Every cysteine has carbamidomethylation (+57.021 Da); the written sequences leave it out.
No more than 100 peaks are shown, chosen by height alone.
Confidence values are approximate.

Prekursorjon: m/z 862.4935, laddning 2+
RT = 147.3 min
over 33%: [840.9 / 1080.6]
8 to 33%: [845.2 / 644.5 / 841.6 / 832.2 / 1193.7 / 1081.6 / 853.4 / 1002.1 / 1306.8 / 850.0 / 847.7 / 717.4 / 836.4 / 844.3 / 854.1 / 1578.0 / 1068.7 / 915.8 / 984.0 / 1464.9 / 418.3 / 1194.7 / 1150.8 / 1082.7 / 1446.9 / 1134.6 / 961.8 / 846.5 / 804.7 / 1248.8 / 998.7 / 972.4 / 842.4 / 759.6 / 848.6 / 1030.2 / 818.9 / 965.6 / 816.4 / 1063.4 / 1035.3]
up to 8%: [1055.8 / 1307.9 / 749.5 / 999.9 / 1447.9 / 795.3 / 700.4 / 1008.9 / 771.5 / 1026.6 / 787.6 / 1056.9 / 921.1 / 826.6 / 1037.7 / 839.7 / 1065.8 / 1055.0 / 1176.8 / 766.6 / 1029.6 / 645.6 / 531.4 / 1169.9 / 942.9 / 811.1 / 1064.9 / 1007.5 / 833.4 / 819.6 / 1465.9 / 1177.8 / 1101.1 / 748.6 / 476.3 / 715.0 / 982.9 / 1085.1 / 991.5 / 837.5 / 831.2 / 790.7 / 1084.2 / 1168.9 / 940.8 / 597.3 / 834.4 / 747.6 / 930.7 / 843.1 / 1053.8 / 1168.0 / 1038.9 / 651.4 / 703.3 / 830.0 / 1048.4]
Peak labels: y4 (418.3); y5 (531.4); y6 (644.5); y7 (759.6); y11 (1248.8); b3 (476.3); b5 (717.4); b7 (965.6); b8 (1080.6); b9 (1193.7); b10 (1306.8); b12 (1464.9); b13 (1578.0); b5-17 (700.4); b6-18 (846.5); b12-18 (1446.9); precursor-18^2 (853.4); y6 13C (645.6); b8 13C (1081.6); b9 13C (1194.7); b10 13C (1307.9); b12 13C (1465.9)
Proposed sequence: (+43.01)-YIRLQFTDILGTIK (fairly confident, 85%) / another sequence or form (doubtful, 15%)
Formula: C80H130N20O22 | Calculated monoisotopic mass: 1722.9669 Da | Error: +3.2 ppm | Bonds covered: 8 of 13 | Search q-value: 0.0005 | Protein: Glutamine synthetase (glnA, P12425) | Location: 20-33 | Neutral mass: 1722.972 Da

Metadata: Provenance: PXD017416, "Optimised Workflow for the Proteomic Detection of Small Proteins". Organism(s): Bacillus subtilis subsp. subtilis str. 168. The sample: strain: 168 trp+; material: cells; extract: Lys-C digest; method: LTQ Orbitrap Elite, CID. Fragmented by CID. MS2 resolution: low (0.5 m/z tolerance).